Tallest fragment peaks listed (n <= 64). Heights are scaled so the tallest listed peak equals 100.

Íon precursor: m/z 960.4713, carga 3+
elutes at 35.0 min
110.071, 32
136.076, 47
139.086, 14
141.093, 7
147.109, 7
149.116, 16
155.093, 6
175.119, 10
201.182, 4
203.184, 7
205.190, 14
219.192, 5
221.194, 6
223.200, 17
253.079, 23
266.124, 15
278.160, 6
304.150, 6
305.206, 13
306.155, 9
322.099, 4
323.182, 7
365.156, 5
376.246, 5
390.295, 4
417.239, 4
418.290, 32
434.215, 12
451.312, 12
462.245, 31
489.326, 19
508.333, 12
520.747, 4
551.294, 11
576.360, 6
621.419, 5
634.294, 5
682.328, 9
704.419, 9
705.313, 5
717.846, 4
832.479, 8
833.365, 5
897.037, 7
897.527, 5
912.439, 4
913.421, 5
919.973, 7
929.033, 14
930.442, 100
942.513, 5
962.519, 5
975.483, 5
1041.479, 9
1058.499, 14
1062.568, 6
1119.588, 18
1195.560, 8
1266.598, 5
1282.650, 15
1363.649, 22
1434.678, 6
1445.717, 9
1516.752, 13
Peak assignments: 175.119 [y1 +R] | 462.245 [y3 +WT] | 634.294 [y5 +GD] | 930.442 [y9] | 1058.499 [y10 +Q] | 1195.560 [y11 +H] | 1266.598 [y12 +A] | 1363.649 [y13 +P] | 682.328 [y13++] | 1434.678 [y14 +A] | 717.846 [y14++] | 418.290 [b1 +(+304.21)-L] | 489.326 [b2 +A] | 576.360 [b3 +S] | 704.419 [b4 +Q] | 832.479 [b5 +Q] | 1062.568 [b7 +ET] | 1119.588 [b8 +G] | 1282.650 [b9 +Y] | 1445.717 [b10 +Y] | 1516.752 [b11 +A] | 975.483 [b15++] | 912.439 [y9-H2O] | 913.421 [y9-NH3] | 1041.479 [y10-NH3] | 520.747 [y10-H2O++] | 390.295 [a1] | 266.124 [internal-HQ] | 306.155 [internal-PAH] | 434.215 [internal-PAHQ] | 110.071 [immonium H] | 136.076 [immonium Y]
Ranked matches:
* (+304.21)-LASQQETGYYAPAHQPGAAGDWTR (high)
Modifications: an iTRAQ 8-plex tag on the N-terminus; Monoisotopic mass: 2878.3941 Da; Error: -0.7 ppm; Intensity explained: 65%; Neutral mass: 2878.392 Da; Order not shown by the fragments: E6-T7, P16-A19, G20-D21, W22-T23

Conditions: Source organism: Penaeus vannamei. Recorded for this sample: material: hepatopancreas; treatment: white spot syndrome virus infection; time: 12 h post infection. Proteins were proteolysed with trypsin. Acquisition instrument: Q Exactive HF.